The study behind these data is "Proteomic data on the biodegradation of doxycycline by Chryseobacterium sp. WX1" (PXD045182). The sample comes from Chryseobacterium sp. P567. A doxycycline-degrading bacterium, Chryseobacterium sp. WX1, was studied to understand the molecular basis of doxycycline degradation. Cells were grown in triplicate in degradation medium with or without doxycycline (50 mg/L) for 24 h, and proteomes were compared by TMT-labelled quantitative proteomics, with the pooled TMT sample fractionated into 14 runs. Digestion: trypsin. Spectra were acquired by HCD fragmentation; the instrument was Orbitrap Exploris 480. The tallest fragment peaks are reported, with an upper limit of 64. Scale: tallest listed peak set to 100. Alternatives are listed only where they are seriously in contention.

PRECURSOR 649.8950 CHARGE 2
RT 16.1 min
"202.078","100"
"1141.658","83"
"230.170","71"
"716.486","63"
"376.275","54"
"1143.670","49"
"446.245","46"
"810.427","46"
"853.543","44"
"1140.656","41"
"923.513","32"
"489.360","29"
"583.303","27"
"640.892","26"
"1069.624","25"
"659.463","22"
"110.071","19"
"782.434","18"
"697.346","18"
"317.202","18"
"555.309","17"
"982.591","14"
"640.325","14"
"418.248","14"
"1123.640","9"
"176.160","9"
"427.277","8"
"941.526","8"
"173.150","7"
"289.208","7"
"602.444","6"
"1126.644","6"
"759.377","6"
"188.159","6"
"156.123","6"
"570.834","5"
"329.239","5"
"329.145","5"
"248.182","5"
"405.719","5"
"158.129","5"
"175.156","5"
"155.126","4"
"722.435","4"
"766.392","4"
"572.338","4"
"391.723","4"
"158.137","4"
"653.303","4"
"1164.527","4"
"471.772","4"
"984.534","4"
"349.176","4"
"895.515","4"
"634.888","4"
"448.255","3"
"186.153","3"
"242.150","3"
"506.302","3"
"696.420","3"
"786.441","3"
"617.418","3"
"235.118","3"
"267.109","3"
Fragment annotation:
ion	m/z
y1+	376.275
y2+	489.360
y3+	602.444
y4+	659.463
y5+	716.486
y6+	853.543
y6++	427.277
y7+	982.591
b1+	317.202
b2+	446.245
b3+	583.303
b4+	640.325
b5+	697.346
b5++	349.176
b6+	810.427
b6++	405.719
b7+	923.513
a1+	289.208
a2+	418.248
a3+	555.309
a6+	782.434
a7+	895.515
parent-H2O++	640.892
internal EH	267.109
imm. H	110.071
whole tag	230.170
Interpretation: [TMT6plex]-SEHGGIIK[TMT6plex] [confident, 99%]
PTMs: a TMT 6/10/11-plex tag on the N-terminus and a TMT 6/10/11-plex tag on K8
Precursor error: -0.4 ppm
Share of listed intensity explained: 58%
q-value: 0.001
Precursor neutral mass: 1297.775 Da
Stretches of unproven order: none